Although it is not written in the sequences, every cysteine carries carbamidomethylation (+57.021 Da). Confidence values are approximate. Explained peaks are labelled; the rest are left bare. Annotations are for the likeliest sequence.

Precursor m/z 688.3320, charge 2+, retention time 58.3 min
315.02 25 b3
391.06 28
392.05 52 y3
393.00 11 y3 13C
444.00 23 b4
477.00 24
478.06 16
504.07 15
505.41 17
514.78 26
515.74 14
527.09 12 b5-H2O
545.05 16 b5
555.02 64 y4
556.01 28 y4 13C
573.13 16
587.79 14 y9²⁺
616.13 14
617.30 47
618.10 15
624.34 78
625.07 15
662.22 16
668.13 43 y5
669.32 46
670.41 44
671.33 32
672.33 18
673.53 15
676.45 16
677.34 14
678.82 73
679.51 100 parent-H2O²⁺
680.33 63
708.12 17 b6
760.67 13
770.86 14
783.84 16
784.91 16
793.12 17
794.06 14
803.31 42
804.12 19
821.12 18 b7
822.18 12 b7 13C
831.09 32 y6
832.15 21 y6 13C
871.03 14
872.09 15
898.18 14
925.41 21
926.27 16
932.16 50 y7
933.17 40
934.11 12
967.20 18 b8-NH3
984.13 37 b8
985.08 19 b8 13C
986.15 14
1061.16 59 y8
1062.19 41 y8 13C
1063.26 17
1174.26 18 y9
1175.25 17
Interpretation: NSLETYIYNMK (0.99)
Elemental formula: C61H94N14O20S; Cleavages seen: 7 of 10; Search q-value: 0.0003; Observed mass: 1374.649 Da; Residues whose order the peaks leave open: N1-S2, N9-K11

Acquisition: Proteolytic enzyme: trypsin. The fragments were produced by CID. Fragment masses are of low resolution, good to about 0.5 m/z.